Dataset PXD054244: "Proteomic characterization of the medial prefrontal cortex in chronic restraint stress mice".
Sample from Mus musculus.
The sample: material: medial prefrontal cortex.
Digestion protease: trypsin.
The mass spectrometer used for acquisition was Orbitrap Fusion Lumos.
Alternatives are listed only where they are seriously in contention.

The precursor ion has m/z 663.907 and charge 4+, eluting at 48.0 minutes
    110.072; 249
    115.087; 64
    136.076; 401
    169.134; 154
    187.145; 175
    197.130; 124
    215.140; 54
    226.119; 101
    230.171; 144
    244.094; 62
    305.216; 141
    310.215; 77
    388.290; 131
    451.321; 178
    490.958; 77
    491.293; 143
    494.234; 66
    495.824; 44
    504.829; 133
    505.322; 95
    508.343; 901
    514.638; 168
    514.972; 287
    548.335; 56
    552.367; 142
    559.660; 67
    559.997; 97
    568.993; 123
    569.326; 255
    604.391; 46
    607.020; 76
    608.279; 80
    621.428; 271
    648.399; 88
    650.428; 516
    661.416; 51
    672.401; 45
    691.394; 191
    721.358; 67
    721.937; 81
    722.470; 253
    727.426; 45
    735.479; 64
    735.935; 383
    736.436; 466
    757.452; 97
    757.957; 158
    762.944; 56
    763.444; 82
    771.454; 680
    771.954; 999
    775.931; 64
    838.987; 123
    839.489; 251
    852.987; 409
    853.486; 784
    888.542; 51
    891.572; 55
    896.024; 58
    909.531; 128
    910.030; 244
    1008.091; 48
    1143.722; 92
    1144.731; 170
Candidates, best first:
* (tmtpro)-RK(tmtpro)DFVSEAYLITLGK(tmtpro), probability 50%
* (tmtpro)-RK(tmtpro)DFVSEAYLLTLGK(tmtpro), probability 50%
Peak labels for the first candidate: {"immonium Y": 136.076, "intact tag": 305.216, "y(1)": 451.321, "b(7)^3+": 490.958, "internal-YLIT": 491.293, "b(3)-H2O^2+": 495.824, "b(3)^2+": 504.829, "y(2)": 508.343, "b(8)^3+": 514.638, "b(8)^3+ 13C": 514.972, "b(9)^3+": 568.993, "y(3)": 621.428, "y(4)": 722.470, "b(7)-NH3^2+": 727.426, "b(7)^2+": 735.935, "b(7)^2+ 13C": 736.436, "b(8)-NH3^2+": 762.944, "b(8)-NH3^2+ 13C": 763.444, "b(8)^2+": 771.454, "b(8)^2+ 13C": 771.954, "b(9)^2+": 852.987, "b(9)^2+ 13C": 853.486, "b(10)^2+": 909.531, "b(10)^2+ 13C": 910.030}